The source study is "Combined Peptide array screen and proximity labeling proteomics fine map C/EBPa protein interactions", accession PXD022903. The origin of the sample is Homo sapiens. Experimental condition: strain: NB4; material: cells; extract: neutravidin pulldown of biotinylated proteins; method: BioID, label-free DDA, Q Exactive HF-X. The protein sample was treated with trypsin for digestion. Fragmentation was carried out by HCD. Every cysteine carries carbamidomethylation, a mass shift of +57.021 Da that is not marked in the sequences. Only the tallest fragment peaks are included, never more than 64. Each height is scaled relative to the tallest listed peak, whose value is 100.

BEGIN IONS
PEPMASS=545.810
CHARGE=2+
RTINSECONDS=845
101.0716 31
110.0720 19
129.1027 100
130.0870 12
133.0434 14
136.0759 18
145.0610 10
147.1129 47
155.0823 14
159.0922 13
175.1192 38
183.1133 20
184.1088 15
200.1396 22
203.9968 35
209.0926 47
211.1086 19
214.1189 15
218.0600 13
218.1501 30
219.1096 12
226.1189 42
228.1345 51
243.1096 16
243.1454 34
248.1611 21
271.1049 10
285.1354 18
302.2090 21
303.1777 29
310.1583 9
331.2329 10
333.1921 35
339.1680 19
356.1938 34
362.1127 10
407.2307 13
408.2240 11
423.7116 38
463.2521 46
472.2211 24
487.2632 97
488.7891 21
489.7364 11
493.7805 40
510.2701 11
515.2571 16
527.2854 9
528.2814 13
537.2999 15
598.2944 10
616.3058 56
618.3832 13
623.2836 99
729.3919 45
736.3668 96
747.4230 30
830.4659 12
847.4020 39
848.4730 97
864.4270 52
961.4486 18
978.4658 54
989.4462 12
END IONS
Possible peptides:
  NKTESSLLAK [very strong]
Modified residues: none | Explained intensity: 26% | Measured neutral mass: 1089.605 Da
Annotated peaks: 129.1027 (y1-H2O+), 130.0870 (y1-NH3+), 147.1129 (y1+), 200.1396 (y2-H2O+), 218.1501 (y2+), 226.1189 (b2-NH3+), 243.1454 (b2+), 331.2329 (y3+), 488.7891 (y9++), 537.2999 (parent-NH3++), 618.3832 (y6+), 747.4230 (y7+), 830.4659 (y8-H2O+), 848.4730 (y8+)
Further peaks fit a co-eluting peptide: INQLCSQTK (2+), giving 228.1345 (b2+), 248.1611 (y2+), 356.1938 (b3+), 463.2521 (y4+), 623.2836 (y5+), 736.3668 (y6+), 864.4270 (y7+), 978.4658 (y8+)